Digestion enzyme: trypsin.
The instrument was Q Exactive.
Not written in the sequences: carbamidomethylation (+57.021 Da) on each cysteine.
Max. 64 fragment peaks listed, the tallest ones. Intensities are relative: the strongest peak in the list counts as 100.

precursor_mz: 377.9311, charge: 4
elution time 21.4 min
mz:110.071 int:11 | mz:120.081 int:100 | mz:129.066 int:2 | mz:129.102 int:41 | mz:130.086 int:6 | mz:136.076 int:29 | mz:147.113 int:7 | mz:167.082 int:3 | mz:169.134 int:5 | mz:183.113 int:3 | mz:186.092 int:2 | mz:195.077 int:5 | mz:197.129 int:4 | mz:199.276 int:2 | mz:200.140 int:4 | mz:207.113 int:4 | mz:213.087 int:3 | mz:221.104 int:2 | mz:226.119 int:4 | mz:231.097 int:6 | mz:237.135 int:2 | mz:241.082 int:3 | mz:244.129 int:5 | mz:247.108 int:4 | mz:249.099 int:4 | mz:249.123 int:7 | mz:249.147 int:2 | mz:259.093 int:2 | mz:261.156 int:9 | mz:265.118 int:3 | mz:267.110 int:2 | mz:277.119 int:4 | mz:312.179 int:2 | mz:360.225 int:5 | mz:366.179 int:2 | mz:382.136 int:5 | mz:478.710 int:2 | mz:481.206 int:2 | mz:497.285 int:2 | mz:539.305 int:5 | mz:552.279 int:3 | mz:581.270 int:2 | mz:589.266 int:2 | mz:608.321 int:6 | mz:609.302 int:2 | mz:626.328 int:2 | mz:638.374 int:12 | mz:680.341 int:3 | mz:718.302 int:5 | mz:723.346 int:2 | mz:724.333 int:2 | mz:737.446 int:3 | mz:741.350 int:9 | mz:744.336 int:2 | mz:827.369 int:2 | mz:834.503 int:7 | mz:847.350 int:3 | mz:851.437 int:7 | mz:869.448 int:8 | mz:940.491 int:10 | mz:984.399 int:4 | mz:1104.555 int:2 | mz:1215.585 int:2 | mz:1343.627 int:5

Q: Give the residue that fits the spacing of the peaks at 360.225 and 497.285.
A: The observed gap, 137.060, agrees with the residue mass of histidine (H), 137.059.

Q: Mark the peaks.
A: 147.113 y1, 261.156 y2, 360.225 y3, 497.285 y4, 249.147 y4(2+), 626.328 y5, 741.350 y6, 869.448 y7, 940.491 y8, 552.279 y9(2+), 277.119 b2, 129.102 y1-H2O, 130.086 y1-NH3, 244.129 y2-NH3, 608.321 y5-H2O, 609.302 y5-NH3, 723.346 y6-H2O, 724.333 y6-NH3, 851.437 y7-H2O, 1343.627 y11-H2O, 249.123 a2, 200.140 int AK, 231.097 int EE-CO, 237.135 int HV, 241.082 int EE-H2O, 249.099 int EH-H2O, 259.093 int EE, 267.110 int EH, 366.179 int EHV, 382.136 int DEH, 481.206 int DEHV, 110.071 immonium H, 120.081 immonium F, 136.076 immonium Y

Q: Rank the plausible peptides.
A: FEEYAKDEHVNK (99%)